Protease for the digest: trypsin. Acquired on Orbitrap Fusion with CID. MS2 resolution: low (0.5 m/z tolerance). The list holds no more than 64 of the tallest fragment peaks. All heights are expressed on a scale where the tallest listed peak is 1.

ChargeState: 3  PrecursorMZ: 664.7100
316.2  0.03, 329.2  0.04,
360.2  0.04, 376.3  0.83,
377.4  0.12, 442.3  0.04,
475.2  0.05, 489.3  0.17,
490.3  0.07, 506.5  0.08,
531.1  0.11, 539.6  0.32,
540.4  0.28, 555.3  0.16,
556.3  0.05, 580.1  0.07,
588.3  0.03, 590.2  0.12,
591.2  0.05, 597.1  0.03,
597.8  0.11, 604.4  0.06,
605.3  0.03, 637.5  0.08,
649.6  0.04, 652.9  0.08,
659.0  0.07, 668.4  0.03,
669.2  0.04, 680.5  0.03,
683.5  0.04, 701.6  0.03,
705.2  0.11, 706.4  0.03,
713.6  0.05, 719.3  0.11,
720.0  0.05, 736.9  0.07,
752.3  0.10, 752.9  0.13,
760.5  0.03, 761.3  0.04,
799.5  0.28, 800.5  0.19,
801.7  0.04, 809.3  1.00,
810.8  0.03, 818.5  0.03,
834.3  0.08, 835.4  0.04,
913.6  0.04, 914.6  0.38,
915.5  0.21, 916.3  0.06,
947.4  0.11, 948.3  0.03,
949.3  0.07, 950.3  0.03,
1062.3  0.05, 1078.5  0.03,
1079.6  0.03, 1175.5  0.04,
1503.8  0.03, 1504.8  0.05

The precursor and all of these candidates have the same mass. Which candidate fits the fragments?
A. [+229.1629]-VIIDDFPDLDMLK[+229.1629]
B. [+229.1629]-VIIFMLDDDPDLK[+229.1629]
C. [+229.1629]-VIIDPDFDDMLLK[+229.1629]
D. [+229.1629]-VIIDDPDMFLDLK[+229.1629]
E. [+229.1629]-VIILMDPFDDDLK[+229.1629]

The answer is E.

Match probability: 99%
Explained peaks: 329.2 = b1, 360.2 = y4^2, 376.3 = y1, 377.4 = y1+i, 442.3 = b2, 489.3 = y2, 490.3 = y2+i, 506.5 = b7^2, 531.1 = y7-H2O^2 or y7-NH3^2, 539.6 = y7^2, 555.3 = b3, 556.3 = b3+i, 604.4 = y3, 605.3 = y3+i, 637.5 = b9^2, 668.4 = b4, 719.3 = y4 or y10^2, 752.3 = b11^2, 799.5 = b5, 809.3 = b12^2, 834.3 = y5, 835.4 = y5+i, 914.6 = b6, 915.5 = b6+i, 1078.5 = y7, 1175.5 = y8-H2O, 1503.8 = b11